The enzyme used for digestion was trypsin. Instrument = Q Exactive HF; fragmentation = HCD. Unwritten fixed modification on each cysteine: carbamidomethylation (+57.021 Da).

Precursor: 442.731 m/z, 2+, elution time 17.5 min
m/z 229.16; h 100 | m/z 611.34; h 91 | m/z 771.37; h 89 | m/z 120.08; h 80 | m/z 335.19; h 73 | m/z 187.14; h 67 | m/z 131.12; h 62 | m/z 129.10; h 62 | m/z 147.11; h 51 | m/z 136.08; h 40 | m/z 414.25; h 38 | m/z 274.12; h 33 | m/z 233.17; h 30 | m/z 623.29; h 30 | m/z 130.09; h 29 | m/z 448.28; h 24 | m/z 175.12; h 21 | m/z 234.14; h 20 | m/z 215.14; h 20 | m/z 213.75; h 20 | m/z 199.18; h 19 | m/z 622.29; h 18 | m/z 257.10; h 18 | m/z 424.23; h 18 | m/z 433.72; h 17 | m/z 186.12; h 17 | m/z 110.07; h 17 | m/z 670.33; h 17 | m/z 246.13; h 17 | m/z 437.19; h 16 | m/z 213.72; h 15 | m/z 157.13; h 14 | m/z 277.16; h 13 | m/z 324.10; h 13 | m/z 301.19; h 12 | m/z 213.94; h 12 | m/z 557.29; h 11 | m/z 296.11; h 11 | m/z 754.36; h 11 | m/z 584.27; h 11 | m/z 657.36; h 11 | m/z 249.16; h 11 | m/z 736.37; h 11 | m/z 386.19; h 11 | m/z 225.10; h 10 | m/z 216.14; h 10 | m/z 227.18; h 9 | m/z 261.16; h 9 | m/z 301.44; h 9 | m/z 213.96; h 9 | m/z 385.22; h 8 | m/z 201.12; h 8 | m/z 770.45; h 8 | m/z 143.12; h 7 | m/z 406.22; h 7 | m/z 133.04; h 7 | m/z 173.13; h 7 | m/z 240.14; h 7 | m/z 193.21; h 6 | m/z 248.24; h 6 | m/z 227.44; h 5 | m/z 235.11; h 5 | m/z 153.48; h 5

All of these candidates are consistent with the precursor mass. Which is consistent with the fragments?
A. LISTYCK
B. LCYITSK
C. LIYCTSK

Choose B, LCYITSK. Matched ions (b and y): 4 for A, 9 for B and 6 for C.

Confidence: confident, 99%
Fragment assignments: 147.11 y_1, 234.14 y_2, 335.19 y_3, 448.28 y_4, 611.34 y_5, 771.37 y_6, 386.19 y_6++, 274.12 b_2, 437.19 b_3, 129.10 y_1-H2O, 130.09 y_1-NH3, 216.14 y_2-H2O, 246.13 a_2, 133.04 C(cam) immonium, 136.08 Y immonium